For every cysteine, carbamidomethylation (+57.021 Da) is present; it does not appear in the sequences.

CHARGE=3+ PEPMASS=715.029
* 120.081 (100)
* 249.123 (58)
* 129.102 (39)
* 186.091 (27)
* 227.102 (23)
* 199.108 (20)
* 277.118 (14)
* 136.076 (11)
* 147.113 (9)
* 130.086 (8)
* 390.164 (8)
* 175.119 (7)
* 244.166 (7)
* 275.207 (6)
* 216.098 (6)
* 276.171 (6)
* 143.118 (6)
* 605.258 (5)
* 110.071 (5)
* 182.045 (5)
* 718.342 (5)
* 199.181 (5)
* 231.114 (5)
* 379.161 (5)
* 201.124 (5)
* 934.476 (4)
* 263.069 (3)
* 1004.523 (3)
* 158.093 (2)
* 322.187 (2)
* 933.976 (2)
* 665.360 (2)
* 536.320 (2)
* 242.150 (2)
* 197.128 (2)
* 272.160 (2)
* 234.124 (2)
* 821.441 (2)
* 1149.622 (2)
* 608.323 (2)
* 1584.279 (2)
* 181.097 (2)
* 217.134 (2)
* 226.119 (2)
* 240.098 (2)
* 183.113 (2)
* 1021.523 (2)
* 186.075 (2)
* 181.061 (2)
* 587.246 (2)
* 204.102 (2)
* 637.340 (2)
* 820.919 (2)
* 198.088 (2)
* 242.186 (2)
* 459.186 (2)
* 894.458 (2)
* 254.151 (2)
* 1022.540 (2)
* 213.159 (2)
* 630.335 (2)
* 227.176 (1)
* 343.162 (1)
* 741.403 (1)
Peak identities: 120.08: imm(F), 129.10: y1-H2O, 130.09: y1-NH3, 136.08: imm(Y), 147.11: y1, 198.09: SQ-H2O internal, 199.11: EP-CO internal, 216.10: SQ internal, 227.10: EP internal, 242.15: QI internal, 242.19: IK internal, 249.12: a2, 275.21: y2, 276.17: FK internal, 277.12: b2, 343.16: VEN internal, 379.16: YSQ internal, 390.16: PEY internal, 536.32: y4, 605.26: PEYSQ internal, 665.36: y5, 718.34: PEYSQI internal, 933.98: y15++, 934.48: y15++ M+1, 1021.52: y8, 1149.62: y9
Top candidate: FEPEYSQIKQEVENFKK
Match confidence: fairly high
Mods: none | Matched intensity: 74% | Source protein: La-related protein 1 (LARP1, Q6PKG0) | Position in protein: 695-711 | Organism: Homo sapiens | Residues the ladder does not order: F1-E2, P3-I8, Q10-V12, N14-F15

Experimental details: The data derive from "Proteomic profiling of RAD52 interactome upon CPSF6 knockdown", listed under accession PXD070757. The material is from Homo sapiens. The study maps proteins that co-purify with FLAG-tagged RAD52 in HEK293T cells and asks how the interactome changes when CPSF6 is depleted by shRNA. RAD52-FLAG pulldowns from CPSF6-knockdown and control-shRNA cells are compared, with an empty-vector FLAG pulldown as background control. Digestion: trypsin. Tandem mass spectra were obtained on Q Exactive by means of HCD fragmentation.